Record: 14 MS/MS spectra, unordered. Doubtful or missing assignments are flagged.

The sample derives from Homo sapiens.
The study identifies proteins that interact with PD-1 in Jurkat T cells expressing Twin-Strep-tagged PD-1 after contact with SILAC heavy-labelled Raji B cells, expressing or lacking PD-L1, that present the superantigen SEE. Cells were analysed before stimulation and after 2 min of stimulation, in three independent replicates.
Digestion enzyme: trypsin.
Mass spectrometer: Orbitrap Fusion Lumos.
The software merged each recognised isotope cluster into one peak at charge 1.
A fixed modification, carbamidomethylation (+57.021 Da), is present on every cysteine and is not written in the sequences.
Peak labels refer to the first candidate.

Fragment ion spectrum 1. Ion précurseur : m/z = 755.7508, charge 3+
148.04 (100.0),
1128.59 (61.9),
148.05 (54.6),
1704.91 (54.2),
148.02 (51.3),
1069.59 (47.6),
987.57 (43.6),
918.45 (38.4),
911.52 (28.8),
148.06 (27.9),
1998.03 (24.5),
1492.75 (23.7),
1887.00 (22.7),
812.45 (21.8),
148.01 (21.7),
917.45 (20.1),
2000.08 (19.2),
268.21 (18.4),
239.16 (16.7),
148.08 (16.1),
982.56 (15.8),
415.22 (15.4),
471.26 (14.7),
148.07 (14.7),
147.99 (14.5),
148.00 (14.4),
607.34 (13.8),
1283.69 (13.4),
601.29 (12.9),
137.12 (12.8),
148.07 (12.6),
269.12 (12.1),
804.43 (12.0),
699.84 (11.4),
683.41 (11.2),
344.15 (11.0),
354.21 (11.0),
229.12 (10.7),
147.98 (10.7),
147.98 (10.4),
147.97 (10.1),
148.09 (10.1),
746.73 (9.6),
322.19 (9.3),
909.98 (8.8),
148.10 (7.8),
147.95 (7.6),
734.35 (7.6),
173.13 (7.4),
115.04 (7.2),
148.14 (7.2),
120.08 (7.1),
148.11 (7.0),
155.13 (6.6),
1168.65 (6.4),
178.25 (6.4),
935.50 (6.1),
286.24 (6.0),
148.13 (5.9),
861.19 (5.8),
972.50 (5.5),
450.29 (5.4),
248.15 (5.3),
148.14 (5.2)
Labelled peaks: nothing assigned
Likeliest peptide: no confident match

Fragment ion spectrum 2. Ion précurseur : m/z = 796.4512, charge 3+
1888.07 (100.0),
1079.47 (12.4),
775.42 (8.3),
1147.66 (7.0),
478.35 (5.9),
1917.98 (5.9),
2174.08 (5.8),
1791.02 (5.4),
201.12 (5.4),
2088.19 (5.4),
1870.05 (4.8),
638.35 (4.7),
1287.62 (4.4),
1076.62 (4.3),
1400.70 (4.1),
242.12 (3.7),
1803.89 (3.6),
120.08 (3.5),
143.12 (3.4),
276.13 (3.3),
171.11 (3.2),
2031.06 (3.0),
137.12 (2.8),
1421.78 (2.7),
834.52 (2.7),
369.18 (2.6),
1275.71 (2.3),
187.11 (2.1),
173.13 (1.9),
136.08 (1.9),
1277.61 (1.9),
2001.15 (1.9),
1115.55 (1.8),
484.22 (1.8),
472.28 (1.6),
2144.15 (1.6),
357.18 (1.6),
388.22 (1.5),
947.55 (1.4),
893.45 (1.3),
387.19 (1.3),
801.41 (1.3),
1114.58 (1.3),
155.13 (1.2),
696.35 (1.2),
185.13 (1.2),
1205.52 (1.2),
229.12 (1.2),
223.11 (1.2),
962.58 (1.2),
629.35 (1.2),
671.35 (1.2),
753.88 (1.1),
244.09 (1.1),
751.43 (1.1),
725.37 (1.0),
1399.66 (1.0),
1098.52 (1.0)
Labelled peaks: 185.13 (y1), 638.35 (y6), 751.43 (y7), 947.55 (y9), 1791.02 (y16), 1888.07 (y17), 2001.15 (y18), 2088.19 (y19), 171.11 (b2), 387.19 (b4), 1870.05 (y17-H2O), 369.18 (b4-H2O), 143.12 (a2), 173.13 (int SL-CO), 201.12 (int SL), 357.18 (int VAGE)
Likeliest peptide: GLESLPPLR[Label:13C(6)15N(4)]PQQNPVLPVAGER[Label:13C(6)15N(4)]
Confidence in the match: probable

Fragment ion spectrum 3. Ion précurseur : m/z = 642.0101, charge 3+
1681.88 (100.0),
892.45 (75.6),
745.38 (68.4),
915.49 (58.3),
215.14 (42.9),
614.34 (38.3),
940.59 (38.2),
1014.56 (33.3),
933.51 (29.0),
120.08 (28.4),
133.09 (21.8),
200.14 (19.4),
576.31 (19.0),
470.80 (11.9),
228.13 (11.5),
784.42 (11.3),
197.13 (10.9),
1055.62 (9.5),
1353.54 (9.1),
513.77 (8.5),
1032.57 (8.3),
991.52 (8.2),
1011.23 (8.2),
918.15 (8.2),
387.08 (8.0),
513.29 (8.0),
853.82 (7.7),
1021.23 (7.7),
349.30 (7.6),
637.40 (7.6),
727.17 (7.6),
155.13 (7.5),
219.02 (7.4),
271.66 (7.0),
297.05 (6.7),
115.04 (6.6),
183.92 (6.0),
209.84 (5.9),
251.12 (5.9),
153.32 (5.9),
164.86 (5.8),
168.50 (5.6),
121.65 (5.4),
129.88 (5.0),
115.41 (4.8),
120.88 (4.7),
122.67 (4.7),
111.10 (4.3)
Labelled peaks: 155.13 (y1), 614.34 (y5), 745.38 (y6), 892.45 (y7), 991.52 (y8), 784.42 (y13²⁺), 1681.88 (y14), 933.51 (b8), 1032.57 (b9), 576.31 (b5-H2O), 915.49 (b8-H2O), 1014.56 (b9-H2O), 215.14 (a2), 200.14 (int LN-CO), 228.13 (int LN), 120.08 (immonium F)
Likeliest peptide: ELNAR[Label:13C(6)15N(4)]PLEVFMCSVLK[Label:13C(6)15N(2)]
Confidence in the match: probable

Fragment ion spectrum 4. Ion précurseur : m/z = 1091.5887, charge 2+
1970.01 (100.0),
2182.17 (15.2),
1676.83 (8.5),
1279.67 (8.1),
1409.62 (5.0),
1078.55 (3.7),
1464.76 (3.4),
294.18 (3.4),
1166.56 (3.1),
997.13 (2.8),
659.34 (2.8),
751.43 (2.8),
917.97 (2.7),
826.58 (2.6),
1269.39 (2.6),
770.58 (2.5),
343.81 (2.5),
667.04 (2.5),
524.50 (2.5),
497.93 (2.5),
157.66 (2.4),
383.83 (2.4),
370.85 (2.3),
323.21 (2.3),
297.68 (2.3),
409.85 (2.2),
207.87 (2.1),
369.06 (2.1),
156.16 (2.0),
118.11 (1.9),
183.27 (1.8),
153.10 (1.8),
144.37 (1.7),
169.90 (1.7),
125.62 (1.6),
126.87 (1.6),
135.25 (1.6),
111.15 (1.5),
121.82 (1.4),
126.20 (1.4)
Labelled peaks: nothing assigned
Likeliest peptide: unknown

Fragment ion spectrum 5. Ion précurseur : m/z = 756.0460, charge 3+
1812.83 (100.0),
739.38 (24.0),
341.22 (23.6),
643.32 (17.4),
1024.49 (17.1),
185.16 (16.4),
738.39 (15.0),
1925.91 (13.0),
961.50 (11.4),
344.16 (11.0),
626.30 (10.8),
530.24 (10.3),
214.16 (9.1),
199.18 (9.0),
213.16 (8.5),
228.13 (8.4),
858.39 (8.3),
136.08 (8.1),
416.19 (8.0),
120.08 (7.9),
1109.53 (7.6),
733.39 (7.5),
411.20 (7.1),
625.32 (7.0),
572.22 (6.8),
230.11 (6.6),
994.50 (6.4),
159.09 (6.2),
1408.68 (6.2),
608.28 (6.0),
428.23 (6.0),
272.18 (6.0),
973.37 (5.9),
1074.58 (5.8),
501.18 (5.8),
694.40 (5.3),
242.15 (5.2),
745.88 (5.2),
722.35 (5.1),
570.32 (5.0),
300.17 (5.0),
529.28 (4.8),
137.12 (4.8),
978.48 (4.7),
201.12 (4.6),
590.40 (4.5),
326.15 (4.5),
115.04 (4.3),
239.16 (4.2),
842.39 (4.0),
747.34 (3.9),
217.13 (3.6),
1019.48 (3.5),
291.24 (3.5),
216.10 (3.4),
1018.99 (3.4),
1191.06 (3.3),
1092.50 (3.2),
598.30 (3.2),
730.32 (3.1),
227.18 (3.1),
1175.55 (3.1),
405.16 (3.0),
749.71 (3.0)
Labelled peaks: 291.24 (y2), 590.40 (y4), 994.50 (y7), 1109.53 (y8), 1408.68 (y11), 858.39 (y13²⁺), 1812.83 (y14), 1925.91 (y15), 213.16 (b2), 341.22 (b3), 137.12 (y1-H2O), 1092.50 (y8-NH3), 185.16 (a2), 405.16 (int PFC), 120.08 (immonium F), 159.09 (immonium W)
Likeliest peptide: IVQIPFCGEIDCEDWIK[Label:13C(6)15N(2)]K[Label:13C(6)15N(2)]
Confidence in the match: secure

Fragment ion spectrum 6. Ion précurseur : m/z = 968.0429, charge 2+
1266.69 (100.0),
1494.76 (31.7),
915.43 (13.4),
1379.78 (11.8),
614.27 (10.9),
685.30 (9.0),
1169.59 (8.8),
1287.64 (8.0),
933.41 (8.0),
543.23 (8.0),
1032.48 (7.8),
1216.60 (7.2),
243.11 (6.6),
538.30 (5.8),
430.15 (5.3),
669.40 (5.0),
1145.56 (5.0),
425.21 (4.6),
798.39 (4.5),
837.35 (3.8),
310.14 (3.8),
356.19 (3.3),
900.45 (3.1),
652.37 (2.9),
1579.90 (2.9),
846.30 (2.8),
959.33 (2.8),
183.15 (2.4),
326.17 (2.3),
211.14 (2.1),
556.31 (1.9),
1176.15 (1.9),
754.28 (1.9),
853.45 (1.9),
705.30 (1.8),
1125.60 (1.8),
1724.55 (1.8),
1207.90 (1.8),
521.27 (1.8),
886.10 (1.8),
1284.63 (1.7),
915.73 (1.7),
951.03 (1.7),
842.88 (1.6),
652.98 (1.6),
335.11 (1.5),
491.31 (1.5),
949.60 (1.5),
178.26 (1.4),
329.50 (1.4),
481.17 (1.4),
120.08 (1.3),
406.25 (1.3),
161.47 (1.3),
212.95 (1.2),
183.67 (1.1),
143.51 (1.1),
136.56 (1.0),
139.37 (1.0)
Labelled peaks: 1266.69 (y10), 1379.78 (y11), 1579.90 (y13), 243.11 (b2), 356.19 (b3), 556.31 (b5), 669.40 (b6), 425.21 (b4-H2O), 538.30 (b5-H2O), 652.37 (b6-NH3), 183.15 (int LP-CO), 211.14 (int LP)
Likeliest peptide: NQLSLLPPYICQLPLR[Label:13C(6)15N(4)]
Confidence in the match: uncertain

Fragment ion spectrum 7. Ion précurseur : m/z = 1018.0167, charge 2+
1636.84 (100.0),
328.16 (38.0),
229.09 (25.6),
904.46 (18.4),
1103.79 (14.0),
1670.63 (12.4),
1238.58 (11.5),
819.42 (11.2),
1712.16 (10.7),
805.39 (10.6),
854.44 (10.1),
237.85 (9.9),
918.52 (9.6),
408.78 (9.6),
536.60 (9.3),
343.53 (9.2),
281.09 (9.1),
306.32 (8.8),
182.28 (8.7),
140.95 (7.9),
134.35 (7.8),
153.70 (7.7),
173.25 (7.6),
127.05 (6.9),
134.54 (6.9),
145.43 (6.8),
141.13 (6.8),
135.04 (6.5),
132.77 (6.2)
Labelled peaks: 918.52 (y7), 1636.84 (y13), 854.44 (y14²⁺), 229.09 (b2), 328.16 (b3)
Likeliest peptide: NNVAPDELYTPHSWLLR[Label:13C(6)15N(4)]
Confidence in the match: probable

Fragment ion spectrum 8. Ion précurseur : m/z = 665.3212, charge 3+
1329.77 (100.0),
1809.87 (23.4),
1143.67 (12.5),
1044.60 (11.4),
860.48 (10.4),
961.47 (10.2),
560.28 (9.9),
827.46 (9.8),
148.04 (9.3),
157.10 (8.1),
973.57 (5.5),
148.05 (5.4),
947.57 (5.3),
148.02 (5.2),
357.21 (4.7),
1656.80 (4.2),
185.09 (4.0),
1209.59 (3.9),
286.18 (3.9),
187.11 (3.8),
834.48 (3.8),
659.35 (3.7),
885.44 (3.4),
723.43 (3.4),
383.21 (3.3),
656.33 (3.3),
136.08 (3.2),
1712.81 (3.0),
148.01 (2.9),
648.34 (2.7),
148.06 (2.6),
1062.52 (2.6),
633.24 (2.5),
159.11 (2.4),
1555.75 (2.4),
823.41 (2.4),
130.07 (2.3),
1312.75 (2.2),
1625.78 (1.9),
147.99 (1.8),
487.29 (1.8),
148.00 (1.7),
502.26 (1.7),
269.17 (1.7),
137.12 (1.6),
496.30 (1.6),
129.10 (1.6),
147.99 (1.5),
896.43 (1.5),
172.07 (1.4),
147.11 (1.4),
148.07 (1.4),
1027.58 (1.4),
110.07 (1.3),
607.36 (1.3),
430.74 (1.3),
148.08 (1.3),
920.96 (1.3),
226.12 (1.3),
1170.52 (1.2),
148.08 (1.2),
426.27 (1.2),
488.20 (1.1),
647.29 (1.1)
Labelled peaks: 656.33 (y5), 961.47 (y8), 1062.52 (y9), 1209.59 (y10), 1625.78 (y14), 1712.81 (y15), 1809.87 (y16), 185.09 (b2), 157.10 (a2), 110.07 (immonium H)
Likeliest peptide: SPPSSSEIFTPAHEENVR[Label:13C(6)15N(4)]
Confidence in the match: favoured

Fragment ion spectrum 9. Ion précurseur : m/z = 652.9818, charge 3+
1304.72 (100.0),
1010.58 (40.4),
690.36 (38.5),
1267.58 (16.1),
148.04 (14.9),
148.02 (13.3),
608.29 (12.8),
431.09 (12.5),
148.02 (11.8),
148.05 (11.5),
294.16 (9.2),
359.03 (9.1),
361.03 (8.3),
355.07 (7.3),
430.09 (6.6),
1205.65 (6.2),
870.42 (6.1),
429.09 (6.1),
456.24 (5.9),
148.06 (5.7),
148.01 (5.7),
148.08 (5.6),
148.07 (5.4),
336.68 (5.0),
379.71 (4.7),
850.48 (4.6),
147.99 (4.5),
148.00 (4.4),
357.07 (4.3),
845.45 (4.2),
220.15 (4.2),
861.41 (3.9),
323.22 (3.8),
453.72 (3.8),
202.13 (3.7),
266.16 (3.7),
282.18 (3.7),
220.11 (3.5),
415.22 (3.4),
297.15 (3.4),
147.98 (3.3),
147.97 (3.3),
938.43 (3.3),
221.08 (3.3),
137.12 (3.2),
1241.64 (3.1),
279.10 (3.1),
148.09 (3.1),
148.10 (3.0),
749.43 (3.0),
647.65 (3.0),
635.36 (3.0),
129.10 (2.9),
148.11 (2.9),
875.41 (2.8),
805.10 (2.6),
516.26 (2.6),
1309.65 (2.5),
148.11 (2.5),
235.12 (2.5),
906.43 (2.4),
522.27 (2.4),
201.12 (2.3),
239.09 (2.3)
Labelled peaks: 456.24 (y4), 297.15 (y5²⁺), 690.36 (y6), 906.43 (y8), 453.72 (y8²⁺), 938.43 (b9), 1267.58 (b12), 336.68 (y6-H2O²⁺)
Likeliest peptide: TPESSHEGLITDPHSPSR[Label:13C(6)15N(4)]
Confidence in the match: uncertain

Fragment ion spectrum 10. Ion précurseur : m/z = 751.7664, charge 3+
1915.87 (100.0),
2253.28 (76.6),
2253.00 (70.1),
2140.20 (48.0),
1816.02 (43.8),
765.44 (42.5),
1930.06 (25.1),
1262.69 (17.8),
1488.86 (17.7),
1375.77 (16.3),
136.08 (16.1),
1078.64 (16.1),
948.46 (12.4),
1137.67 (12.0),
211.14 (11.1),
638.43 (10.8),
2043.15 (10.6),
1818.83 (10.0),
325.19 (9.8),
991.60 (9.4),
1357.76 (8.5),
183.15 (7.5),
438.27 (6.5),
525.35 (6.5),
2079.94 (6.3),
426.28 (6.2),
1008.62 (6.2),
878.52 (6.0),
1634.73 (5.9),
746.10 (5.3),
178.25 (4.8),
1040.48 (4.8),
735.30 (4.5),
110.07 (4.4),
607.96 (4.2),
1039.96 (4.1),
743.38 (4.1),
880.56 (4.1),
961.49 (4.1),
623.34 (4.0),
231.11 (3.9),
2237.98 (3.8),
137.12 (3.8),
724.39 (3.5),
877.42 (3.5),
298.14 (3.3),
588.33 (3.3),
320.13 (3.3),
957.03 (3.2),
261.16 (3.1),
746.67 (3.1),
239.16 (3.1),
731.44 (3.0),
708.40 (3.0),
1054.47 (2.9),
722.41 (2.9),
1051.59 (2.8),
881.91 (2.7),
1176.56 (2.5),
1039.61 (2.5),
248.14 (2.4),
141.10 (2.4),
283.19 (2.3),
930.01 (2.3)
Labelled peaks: 283.19 (y3), 765.44 (y8), 878.52 (y9), 991.60 (y10), 1078.64 (y11), 1816.02 (y17), 1930.06 (y18), 2043.15 (y19), 2140.20 (y20), 211.14 (b2), 438.27 (b4), 588.33 (b10²⁺), 1262.69 (b11), 1375.77 (b12), 1488.86 (b13), 137.12 (y1-H2O), 957.03 (y18-NH3²⁺), 1357.76 (b12-H2O), 183.15 (a2), 746.10 (precursor-NH3³⁺), 2253.28 (precursor), 325.19 (int PLN), 110.07 (immonium H), 136.08 (immonium Y)
Likeliest peptide: IPLNPYLNLHSLLPASNLAGK[Label:13C(6)15N(2)]
Confidence in the match: probable

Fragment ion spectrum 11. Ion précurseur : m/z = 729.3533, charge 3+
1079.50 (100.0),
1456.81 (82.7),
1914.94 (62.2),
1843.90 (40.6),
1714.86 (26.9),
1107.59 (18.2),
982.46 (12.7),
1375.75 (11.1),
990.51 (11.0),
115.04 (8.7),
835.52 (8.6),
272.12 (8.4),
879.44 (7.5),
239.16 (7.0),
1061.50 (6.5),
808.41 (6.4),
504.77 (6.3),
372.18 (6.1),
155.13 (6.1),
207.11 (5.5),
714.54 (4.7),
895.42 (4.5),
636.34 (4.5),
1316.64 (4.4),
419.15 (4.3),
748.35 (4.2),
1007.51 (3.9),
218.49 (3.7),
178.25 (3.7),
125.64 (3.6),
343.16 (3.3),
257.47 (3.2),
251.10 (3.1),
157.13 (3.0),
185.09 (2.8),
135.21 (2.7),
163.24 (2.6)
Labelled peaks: 155.13 (y1), 1316.64 (y11), 1714.86 (y15), 1843.90 (y16), 1914.94 (y17), 1007.51 (y18²⁺), 272.12 (b3), 343.16 (b4)
Likeliest peptide: GDVAEGDLIEHFSQFGTVEK[Label:13C(6)15N(2)]
Confidence in the match: favoured

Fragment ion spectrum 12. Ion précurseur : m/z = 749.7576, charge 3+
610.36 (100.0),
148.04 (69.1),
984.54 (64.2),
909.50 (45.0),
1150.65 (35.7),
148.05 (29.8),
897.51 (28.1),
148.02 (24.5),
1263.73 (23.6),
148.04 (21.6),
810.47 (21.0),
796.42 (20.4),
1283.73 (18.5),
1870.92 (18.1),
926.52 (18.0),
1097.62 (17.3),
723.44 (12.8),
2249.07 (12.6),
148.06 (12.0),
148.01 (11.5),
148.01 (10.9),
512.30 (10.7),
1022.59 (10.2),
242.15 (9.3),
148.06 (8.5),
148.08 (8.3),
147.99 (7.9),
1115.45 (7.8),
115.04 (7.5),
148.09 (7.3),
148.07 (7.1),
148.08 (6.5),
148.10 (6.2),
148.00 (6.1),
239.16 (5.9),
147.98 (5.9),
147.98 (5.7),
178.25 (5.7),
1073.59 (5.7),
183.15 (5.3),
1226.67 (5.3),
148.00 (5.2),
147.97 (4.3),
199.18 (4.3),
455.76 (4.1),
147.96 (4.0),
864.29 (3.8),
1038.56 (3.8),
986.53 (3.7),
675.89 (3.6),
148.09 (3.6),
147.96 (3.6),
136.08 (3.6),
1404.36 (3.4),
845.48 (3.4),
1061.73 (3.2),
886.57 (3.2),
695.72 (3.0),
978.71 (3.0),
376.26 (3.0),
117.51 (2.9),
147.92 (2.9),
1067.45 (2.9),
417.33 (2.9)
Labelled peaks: 723.44 (y6), 810.47 (y7), 897.51 (y8), 984.54 (y9), 1097.62 (y10), 610.36 (b7), 796.42 (b9), 909.50 (b10), 1022.59 (b11), 1150.65 (b12), 1263.73 (b13), 199.18 (a2), 242.15 (int LQ)
Likeliest peptide: LLGPSAAADILQLSSSLPLQSR[Label:13C(6)15N(4)]
Confidence in the match: probable

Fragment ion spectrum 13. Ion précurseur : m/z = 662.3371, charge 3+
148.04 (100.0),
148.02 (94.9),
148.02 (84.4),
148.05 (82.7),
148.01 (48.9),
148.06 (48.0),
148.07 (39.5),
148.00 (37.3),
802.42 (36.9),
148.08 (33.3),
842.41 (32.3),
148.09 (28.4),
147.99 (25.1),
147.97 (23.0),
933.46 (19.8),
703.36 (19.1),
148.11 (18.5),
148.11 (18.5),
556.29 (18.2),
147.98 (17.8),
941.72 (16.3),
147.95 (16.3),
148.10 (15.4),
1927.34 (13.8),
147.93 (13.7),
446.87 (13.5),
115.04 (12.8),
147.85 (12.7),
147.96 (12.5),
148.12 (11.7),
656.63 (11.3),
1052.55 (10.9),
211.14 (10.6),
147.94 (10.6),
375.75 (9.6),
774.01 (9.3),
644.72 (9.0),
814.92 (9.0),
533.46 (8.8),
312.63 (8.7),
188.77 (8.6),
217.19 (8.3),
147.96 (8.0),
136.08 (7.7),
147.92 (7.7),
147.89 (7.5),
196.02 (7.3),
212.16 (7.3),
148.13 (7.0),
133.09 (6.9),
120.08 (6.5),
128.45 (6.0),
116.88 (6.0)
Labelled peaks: 556.29 (y4), 703.36 (y5), 802.42 (y6), 933.46 (y7), 842.41 (b7), 1052.55 (b9), 120.08 (immonium F)
Likeliest peptide: DFNR[Label:13C(6)15N(4)]EGLPLMVFANWR[Label:13C(6)15N(4)]
Confidence in the match: probable

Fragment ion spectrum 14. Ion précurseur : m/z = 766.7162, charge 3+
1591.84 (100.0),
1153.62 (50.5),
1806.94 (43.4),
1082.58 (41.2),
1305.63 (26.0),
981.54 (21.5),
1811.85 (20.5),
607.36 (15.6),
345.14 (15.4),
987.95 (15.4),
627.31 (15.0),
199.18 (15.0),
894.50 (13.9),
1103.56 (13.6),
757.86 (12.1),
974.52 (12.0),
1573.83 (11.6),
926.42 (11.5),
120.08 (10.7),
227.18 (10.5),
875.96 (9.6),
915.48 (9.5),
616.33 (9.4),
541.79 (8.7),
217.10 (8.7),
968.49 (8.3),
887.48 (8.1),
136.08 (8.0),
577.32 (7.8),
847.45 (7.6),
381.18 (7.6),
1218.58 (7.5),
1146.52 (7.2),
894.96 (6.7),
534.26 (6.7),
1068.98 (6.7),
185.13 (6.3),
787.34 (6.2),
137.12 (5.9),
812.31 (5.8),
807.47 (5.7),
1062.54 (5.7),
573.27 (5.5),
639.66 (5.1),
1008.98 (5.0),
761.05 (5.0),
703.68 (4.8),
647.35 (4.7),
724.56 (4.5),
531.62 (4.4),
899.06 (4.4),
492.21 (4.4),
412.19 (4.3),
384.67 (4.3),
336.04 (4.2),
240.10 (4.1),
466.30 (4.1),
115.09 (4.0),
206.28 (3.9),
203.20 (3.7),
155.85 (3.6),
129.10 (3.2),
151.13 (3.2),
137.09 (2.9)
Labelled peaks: 185.13 (y1), 607.36 (y5), 807.47 (y7), 894.50 (y8), 981.54 (y9), 1082.58 (y10), 541.79 (y10²⁺), 1153.62 (y11), 577.32 (y11²⁺), 1591.84 (y15), 1806.94 (y18), 492.21 (b4), 1573.83 (y15-H2O), 894.96 (y18-H2O²⁺), 217.10 (b2-H2O), 761.05 (precursor-NH3³⁺), 345.14 (int SEQ), 120.08 (immonium F)
Likeliest peptide: FSEQGGTPQNVATSSSLTAHLR[Label:13C(6)15N(4)]
Confidence in the match: probable